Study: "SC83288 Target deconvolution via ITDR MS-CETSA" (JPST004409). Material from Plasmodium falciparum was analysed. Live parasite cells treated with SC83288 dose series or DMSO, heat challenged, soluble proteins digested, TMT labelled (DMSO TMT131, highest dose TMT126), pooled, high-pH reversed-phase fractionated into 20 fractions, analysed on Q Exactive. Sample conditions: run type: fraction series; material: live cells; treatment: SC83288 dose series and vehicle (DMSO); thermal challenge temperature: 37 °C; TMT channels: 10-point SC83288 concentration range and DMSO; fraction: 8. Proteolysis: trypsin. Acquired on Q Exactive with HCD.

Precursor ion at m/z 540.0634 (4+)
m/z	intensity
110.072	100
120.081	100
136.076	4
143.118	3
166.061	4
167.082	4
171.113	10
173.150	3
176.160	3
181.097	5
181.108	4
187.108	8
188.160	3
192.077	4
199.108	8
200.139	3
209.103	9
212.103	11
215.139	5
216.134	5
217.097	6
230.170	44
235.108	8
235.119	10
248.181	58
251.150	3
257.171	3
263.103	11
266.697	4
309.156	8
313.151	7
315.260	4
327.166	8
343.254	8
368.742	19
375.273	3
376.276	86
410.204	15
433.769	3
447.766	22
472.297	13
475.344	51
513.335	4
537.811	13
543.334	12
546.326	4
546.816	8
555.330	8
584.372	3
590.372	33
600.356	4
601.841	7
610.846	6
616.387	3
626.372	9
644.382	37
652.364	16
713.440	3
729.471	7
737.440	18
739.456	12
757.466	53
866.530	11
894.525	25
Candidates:
* [TMT6plex]-LEATLHPTQTVFDVK[TMT6plex] (99%)
Modifications: a TMT 6/10/11-plex tag on the N-terminus and a TMT 6/10/11-plex tag on K15
Calculated monoisotopic mass: 2156.2247 Da
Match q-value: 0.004
From protein: Endoplasmic reticulum chaperone BIP (Pfgrp, Q07615)
Species: Plasmodium falciparum
Neutral mass: 2156.224 Da
Peak annotations:
110.072	100	Imm-H
120.081	100	Imm-F
136.076	4	unassigned
143.118	3	unassigned
166.061	4	unassigned
167.082	4	unassigned
171.113	10	internal PT-CO
173.150	3	unassigned
176.160	3	unassigned
181.097	5	internal PT-H2O
181.108	4	unassigned
187.108	8	unassigned
188.160	3	unassigned
192.077	4	unassigned
199.108	8	internal PT
200.139	3	unassigned
209.103	9	unassigned
212.103	11	unassigned
215.139	5	internal TL
216.134	5	unassigned
217.097	6	unassigned
230.170	44	tag ion
235.108	8	internal FD-CO
235.119	10	internal HP
248.181	58	unassigned
251.150	3	internal LH
257.171	3	unassigned
263.103	11	internal FD
266.697	4	unassigned
309.156	8	internal PTQ-H2O
313.151	7	unassigned
315.260	4	a1+
327.166	8	internal PTQ
343.254	8	b1+
368.742	19	unassigned
375.273	3	unassigned
376.276	86	y1+
410.204	15	unassigned
433.769	3	unassigned
447.766	22	b6++
472.297	13	b2+
475.344	51	y2+
513.335	4	unassigned
537.811	13	b8-H2O++
543.334	12	b3+
546.326	4	unassigned
546.816	8	b8++
555.330	8	unassigned
584.372	3	unassigned
590.372	33	y3+
600.356	4	unassigned
601.841	7	b9-H2O++
610.846	6	b9++
616.387	3	a4+
626.372	9	b4-H2O+
644.382	37	b4+
652.364	16	b10-H2O++
713.440	3	unassigned
729.471	7	a5+
737.440	18	y4+
739.456	12	b5-H2O+
757.466	53	b5+
866.530	11	a6+
894.525	25	b6+